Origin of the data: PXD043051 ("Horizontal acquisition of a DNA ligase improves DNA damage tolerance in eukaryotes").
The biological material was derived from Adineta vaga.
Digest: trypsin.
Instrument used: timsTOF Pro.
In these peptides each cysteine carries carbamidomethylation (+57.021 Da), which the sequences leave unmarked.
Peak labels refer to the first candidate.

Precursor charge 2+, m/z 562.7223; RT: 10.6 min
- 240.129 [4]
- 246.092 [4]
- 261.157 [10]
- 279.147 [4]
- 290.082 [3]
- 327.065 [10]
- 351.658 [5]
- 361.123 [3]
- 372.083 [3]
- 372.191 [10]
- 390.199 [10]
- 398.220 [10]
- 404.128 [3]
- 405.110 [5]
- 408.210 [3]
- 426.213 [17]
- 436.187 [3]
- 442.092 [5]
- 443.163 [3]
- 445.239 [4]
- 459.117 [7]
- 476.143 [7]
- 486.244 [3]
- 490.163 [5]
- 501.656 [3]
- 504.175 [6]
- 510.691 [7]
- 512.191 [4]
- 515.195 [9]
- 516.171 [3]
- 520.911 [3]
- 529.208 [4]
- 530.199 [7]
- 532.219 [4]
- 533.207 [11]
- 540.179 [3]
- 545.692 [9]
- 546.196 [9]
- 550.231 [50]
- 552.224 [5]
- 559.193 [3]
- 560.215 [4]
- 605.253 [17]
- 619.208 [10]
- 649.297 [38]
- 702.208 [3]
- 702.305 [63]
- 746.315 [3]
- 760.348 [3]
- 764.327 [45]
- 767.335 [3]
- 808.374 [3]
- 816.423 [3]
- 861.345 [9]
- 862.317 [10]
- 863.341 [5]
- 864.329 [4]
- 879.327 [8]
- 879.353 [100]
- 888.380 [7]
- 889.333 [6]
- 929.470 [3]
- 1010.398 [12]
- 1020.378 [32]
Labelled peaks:
| m/z | ion |
|---|---|
| 261.157 | y2 +NK |
| 390.199 | y3 +E |
| 550.231 | y4 +C |
| 649.297 | y5 +V |
| 764.327 | y6 +D |
| 879.353 | y7 +D |
| 1010.398 | y8 +M |
| 246.092 | b2 +NM |
| 361.123 | b3 +D |
| 476.143 | b4 +D |
| 372.191 | y3-H2O |
| 532.219 | y4-H2O |
| 533.207 | y4-NH3 |
| 746.315 | y6-H2O |
| 861.345 | y7-H2O |
| 862.317 | y7-NH3 |
| 459.117 | b4-NH3 |
| 290.082 | internal CE |
| 404.128 | internal CEN |
| 490.163 | internal DDVC |
| 504.175 | internal DVCE |
Candidate: NMDDVCENK - 99%
Formula: C42H69N13O19S2
Backbone bonds with an ion: 7 of 8
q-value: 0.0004